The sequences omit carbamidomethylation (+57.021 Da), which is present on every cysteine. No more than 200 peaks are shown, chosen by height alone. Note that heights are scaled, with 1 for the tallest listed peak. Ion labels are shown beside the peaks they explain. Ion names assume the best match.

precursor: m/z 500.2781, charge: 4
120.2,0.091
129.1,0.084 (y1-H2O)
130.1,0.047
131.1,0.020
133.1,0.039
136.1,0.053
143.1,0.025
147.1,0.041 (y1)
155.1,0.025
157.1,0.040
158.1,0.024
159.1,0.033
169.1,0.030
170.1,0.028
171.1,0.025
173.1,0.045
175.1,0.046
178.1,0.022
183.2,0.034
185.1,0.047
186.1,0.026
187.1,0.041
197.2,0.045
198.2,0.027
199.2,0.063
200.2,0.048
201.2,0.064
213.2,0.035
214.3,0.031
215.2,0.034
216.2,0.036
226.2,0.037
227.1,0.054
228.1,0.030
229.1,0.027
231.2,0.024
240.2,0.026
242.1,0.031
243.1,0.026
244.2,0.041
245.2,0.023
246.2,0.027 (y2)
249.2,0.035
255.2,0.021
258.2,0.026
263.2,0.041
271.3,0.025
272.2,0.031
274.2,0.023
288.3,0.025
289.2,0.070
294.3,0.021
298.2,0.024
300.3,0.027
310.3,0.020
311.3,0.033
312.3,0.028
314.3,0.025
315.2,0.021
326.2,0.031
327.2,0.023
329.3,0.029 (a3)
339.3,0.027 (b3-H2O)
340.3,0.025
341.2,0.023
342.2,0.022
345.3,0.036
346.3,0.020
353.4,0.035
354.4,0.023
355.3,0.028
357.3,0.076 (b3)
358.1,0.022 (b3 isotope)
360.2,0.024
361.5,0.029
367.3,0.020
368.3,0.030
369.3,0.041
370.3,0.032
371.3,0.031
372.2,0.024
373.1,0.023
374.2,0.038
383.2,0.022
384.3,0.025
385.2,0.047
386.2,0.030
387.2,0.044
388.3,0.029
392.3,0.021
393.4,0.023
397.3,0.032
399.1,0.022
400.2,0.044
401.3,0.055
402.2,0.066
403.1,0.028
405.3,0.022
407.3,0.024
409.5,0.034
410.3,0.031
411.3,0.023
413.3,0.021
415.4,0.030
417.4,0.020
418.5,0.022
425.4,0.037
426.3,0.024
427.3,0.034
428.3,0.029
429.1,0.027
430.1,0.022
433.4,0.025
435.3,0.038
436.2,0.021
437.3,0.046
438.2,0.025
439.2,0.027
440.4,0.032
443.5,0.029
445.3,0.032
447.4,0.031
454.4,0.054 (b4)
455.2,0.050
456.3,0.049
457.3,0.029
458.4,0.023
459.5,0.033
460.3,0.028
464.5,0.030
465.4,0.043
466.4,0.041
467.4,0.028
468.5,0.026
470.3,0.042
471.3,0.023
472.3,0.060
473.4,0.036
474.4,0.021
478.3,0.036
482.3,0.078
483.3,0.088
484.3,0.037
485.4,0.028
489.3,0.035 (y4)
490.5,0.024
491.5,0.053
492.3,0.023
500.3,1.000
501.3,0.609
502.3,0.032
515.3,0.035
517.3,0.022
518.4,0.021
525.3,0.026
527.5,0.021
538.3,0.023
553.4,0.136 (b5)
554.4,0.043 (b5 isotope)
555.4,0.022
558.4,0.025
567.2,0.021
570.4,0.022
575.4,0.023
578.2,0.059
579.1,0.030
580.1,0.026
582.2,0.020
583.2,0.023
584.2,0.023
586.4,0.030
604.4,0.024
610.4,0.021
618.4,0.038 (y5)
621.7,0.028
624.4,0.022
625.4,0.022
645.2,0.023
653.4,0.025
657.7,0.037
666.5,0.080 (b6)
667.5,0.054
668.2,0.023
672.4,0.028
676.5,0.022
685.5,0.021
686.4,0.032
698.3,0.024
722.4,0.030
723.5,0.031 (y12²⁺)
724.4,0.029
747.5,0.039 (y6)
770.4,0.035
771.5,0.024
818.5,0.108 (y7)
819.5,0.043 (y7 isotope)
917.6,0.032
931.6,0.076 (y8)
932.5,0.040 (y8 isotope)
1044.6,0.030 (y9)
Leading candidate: KLDPVICQIIAEEDKVK (prob. 0.99)
Modifications: only the fixed ones | Elemental formula: C88H152N22O28S | Theoretical neutral mass: 1997.0867 Da | Precursor mass error: -1.7 ppm | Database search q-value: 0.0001 | From protein: GST C-terminal domain-containing protein (A0A913XD48) | Neutral mass: 1997.083 Da

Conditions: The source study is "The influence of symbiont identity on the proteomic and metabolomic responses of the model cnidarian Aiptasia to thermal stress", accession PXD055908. The sample was prepared from Exaiptasia diaphana. Sample details: material: host tissue fraction (symbionts removed). The protein sample was treated with trypsin for digestion. The fragmentation method was HCD, and the measurements were made on Orbitrap Fusion Lumos. Expect fragment mass errors of up to 0.5 m/z.